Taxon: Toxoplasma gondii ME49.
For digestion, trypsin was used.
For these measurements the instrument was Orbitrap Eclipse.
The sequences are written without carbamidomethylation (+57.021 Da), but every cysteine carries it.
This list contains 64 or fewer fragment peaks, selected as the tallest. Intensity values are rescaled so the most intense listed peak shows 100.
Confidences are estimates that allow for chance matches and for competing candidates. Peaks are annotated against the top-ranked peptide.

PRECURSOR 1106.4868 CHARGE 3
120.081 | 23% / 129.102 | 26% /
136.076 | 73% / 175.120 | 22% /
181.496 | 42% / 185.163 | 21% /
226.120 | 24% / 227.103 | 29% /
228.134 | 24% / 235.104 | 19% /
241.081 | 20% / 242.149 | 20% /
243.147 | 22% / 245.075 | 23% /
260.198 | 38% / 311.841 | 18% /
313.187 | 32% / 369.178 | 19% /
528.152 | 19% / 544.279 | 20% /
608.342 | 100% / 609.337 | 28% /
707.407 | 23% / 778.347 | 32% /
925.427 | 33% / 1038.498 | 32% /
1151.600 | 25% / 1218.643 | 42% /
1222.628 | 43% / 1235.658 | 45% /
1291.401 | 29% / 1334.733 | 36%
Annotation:
m/z 260.198: y2 +KL
m/z 608.342: y5 +SFN
m/z 707.407: y6 +V
m/z 1235.658: y11
m/z 1334.733: y12 +V
m/z 1291.401: b11
m/z 1218.643: y11-NH3
m/z 609.337: y11-H2O 2+
m/z 241.081: b2-NH3
m/z 528.152: b5-NH3
m/z 228.134: int VQ
m/z 243.147: int NK
m/z 245.075: int DE
m/z 120.081: imm(F)
m/z 136.076: imm(Y)
First choice: QEGDDEEEDEDEETYGLVQSAEIVSFNKL [0.60]
Neutral mass: 3316.439 Da